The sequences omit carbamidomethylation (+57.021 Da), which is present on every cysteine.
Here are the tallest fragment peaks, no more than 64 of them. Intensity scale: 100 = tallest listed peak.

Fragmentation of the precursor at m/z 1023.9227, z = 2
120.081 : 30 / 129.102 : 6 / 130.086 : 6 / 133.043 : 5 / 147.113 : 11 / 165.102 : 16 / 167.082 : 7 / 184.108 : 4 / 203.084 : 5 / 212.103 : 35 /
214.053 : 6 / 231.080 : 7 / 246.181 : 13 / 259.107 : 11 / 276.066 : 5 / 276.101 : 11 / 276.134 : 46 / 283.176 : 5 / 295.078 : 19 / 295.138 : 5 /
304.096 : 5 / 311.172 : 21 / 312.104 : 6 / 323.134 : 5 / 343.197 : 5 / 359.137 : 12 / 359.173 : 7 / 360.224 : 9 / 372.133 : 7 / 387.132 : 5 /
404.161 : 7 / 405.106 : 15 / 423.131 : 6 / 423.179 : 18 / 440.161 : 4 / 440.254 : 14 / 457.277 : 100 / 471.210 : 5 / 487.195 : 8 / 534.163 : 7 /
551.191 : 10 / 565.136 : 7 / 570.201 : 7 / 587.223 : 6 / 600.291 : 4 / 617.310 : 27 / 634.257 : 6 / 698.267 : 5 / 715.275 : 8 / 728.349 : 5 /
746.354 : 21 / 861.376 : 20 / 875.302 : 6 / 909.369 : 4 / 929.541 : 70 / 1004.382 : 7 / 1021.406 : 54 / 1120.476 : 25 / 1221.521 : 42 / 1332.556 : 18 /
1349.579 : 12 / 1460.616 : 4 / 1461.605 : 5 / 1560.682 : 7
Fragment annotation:
mz,ion
120.081,immonium F
129.102,y(1)-H2O
130.086,y(1)-NH3
133.043,immonium C(cam)
147.113,y(1)
184.108,int(PN-CO)
212.103,int(PN)
246.181,y(2)
259.107,b(2)-NH3
276.066,int(CD)
276.101,int(QM(ox))
276.134,b(2)
295.078,int(M(ox)M(ox))
311.172,int(PNV)
343.197,y(3)-NH3
359.173,b(3)-CH4SO
360.224,y(3)
372.133,int(CPN)
387.132,int(ECP)
404.161,int(M(ox)QQ)
405.106,int(CDE)
440.254,y(4)-NH3
457.277,y(4)
551.191,int(QM(ox)M(ox)Q)
565.136,int(CDEC)
570.201,b(4)
617.310,y(5)
698.267,b(5)
746.354,y(6)
861.376,y(7)
1004.382,y(8)-NH3
1021.406,y(8)
1120.476,y(9)
1221.521,y(10)
1332.556,y(11)-NH3
1349.579,y(11)
1460.616,y(12)-NH3
1560.682,y(13)-CH4SO
Best match: FQM(ox)M(ox)QQTVCDECPNVK
How sure: 99%
Theoretical neutral mass: 2045.8315 Da
Matched intensity: 73%
Cleavages seen: 13 of 15
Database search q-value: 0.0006
Precursor neutral mass: 2045.831 Da
Order not fixed by the main ion series: F1-Q2

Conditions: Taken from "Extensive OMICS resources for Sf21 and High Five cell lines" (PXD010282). Species listed for the study: Spodoptera frugiperda and Trichoplusia ni. Recorded for this sample: strain: Sf21; material: cells; extract: tryptic peptides, high pH reversed-phase prefractionated; method: MaxQuant Andromeda peak list, HCD FTMS. Enzymatic digestion was performed using trypsin. Peaks come from MaxQuant's processed lists, in which most multiply charged fragments are given as 1+.